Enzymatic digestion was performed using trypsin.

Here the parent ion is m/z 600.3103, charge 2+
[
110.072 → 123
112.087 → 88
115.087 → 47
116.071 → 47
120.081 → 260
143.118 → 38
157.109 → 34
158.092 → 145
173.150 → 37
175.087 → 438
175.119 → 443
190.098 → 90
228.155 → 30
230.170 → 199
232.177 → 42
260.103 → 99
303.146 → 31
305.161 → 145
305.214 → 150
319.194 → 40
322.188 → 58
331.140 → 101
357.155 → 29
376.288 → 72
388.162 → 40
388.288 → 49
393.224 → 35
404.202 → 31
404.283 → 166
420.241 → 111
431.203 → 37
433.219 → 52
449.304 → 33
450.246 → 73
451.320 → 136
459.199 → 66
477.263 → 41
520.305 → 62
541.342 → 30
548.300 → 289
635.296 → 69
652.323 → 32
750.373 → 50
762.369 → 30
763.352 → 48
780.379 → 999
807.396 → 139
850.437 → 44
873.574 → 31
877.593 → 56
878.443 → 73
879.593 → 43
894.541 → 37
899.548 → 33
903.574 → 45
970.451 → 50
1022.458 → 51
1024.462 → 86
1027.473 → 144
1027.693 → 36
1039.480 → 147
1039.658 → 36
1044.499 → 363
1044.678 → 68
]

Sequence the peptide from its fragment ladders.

For precursor m/z 600.3103 and charge 2+: neutral mass 1198.606 Da.

y series | from C-terminus | start H2O + H+ (19.018):
y1 175.119: +156.101 = R
y2 322.188: +147.069 = F
y3 393.224: +71.036 = A
y4 450.246: +57.022 = G
y(n) 652.323: +202.077 = tentatively A + M, or D + S, or T + T, order unknown
y(n) 780.379: +128.056 = tentatively Q, or A + G, order unknown
From the end of the y ladder to the whole peptide (MH+): 419.23 = D with the terminal +304.21

b series from the N-terminal end, starting value H+ (1.007):
b1 420.241: +419.234 = D with the terminal +304.21
b2 477.263: +57.022 = G
b3 548.300: +71.037 = A
b(n) 750.373: +202.073 = tentatively A + M, or D + S, order unknown
b(n) 807.396: +57.023 = G
What remains between the final b ion and the whole peptide (MH+, less water)? 374.21 = a gap, left open

Putting the steps together: (tmtpro)-DGA<gap 202.073>GAFR. This is not a full sequence.

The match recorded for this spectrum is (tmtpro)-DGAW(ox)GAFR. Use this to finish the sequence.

The gap of 202.073 is W(ox), calculated 202.074.
Total: 1198.606 Da calculated, 1198.606 Da from the precursor.

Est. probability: 90%
Peak identities: 175.12 (y1); 322.19 (y2); 393.22 (y3); 450.25 (y4); 652.32 (y5); 780.38 (y7); 420.24 (b1); 477.26 (b2); 548.30 (b3); 750.37 (b4); 807.40 (b5); 157.11 (y1-H2O); 158.09 (y1-NH3); 305.16 (y2-NH3); 433.22 (y4-NH3); 635.30 (y5-NH3); 763.35 (y7-NH3); 520.31 (a3); 260.10 (internal W(ox)G); 331.14 (internal GAW(ox)); 388.16 (internal GAW(ox)G); 112.09 (R-NH3 immonium); 120.08 (F immonium); 305.21 (tag ion)